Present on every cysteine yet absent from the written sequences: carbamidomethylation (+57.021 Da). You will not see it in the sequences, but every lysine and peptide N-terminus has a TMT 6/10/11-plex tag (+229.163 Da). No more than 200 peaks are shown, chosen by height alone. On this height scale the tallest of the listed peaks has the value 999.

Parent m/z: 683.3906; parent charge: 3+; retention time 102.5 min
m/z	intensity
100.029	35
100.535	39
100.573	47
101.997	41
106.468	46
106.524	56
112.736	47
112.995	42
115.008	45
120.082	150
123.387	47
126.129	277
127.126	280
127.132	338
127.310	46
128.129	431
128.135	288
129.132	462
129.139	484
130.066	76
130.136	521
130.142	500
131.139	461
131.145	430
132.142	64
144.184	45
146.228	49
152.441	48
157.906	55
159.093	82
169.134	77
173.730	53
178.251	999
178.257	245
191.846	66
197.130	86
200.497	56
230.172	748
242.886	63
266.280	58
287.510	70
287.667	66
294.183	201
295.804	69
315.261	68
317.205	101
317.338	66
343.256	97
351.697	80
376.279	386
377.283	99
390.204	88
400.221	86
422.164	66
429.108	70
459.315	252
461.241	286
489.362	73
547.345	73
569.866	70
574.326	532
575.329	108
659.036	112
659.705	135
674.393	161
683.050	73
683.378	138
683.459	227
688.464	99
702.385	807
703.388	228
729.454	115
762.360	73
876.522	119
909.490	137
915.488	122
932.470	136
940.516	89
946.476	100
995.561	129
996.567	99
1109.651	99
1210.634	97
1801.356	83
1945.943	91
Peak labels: [(376.279, "y1 +K"), (940.516, "y6"), (390.204, "b1 +C"), (461.241, "b2 +A"), (574.326, "b3 +I"), (702.385, "b4 +Q"), (995.561, "b7 +PPV"), (459.315, "y2-CH4SO"), (729.454, "y5-CH4SO"), (876.522, "y6-CH4SO"), (674.393, "a4"), (294.183, "internal PPV"), (120.082, "Imm-F"), (230.172, "intact tag"), (126.129, "tag reporter"), (127.126, "tag reporter"), (127.132, "tag reporter"), (128.129, "tag reporter"), (128.135, "tag reporter"), (129.132, "tag reporter"), (129.139, "tag reporter"), (130.136, "tag reporter"), (130.142, "tag reporter"), (131.139, "tag reporter"), (131.145, "tag reporter"), (132.142, "tag reporter isotope"), (377.283, "y1 isotope"), (575.329, "b3 isotope"), (703.388, "b4 isotope"), (996.567, "b7 isotope")]
Possible peptides:
- CAIQPPVIFGNVM[Oxidation]K (99%)
Elemental formula: C87[13C]8H156N20[15N]2O23S2; Precursor mass error: +6.6 ppm; Backbone bonds with an ion: 7 of 13; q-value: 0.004

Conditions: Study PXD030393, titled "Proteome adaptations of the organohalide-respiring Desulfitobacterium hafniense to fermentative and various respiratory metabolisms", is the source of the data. Source species: Desulfitobacterium hafniense DCB-2. Sample conditions: strain: DCB-2; material: cells; extract: OFF-Gel peptide fraction; fraction: 12. Digestion protease: trypsin. The spectra come from Orbitrap Fusion Lumos, and fragmentation was by HCD.